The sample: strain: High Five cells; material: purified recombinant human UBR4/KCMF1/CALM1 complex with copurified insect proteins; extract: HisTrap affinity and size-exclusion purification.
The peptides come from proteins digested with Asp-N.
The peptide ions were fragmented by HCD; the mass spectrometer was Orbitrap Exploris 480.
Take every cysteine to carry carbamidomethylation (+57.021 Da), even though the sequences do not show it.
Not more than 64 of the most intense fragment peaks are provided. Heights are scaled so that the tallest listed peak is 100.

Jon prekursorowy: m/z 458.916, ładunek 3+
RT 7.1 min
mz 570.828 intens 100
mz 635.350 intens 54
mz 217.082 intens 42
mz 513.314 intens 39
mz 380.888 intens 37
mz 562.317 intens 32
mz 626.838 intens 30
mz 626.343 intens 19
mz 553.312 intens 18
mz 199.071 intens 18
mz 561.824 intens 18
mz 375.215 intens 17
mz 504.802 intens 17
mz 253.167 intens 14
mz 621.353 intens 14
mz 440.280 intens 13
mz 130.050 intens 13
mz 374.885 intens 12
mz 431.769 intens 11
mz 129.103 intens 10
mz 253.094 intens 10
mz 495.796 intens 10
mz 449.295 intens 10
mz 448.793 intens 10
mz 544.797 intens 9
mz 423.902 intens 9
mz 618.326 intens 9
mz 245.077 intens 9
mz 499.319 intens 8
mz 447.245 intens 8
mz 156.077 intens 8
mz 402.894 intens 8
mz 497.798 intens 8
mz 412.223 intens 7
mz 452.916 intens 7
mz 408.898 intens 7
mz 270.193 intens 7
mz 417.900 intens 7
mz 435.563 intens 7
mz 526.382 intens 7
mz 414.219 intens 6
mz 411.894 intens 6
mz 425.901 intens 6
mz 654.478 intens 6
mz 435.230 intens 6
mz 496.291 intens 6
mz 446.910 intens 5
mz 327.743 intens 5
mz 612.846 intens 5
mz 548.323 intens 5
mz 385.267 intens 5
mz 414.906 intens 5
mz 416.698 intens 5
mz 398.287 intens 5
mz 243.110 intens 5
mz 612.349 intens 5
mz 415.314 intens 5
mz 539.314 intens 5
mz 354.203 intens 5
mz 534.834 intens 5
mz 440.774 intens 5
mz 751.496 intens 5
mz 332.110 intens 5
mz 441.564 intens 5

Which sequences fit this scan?
1. LRKKKNQEDES: 99%

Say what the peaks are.
270.193 -> b2; 398.287 -> b3; 526.382 -> b4; 654.478 -> b5; 327.743 -> b5++; 448.793 -> b7++; 513.314 -> b8++; 570.828 -> b9++; 635.350 -> b10++; 217.082 -> y2-H2O; 332.110 -> y3-H2O; 253.167 -> b2-NH3; 751.496 -> b6-NH3; 440.280 -> b7-NH3++; 504.802 -> b8-NH3++; 561.824 -> b9-H2O++; 562.317 -> b9-NH3++; 626.343 -> b10-H2O++; 626.838 -> b10-NH3++; 452.916 -> prec-H2O+++; 243.110 -> internal-NQ; 245.077 -> internal-ED; 449.295 -> b7++ 13C

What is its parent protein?
Kinesin-like protein KIF20B isoform X1 (LOC113499871, A0A7E5W7P1), residues 1351 to 1361.

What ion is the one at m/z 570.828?
Peak m/z 570.828 -> b9++: the first 9 residues (LRKKKNQED), charge 2+.

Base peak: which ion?
The signal at m/z 570.828 corresponds to b9++, namely the first 9 residues (LRKKKNQED), charge 2+.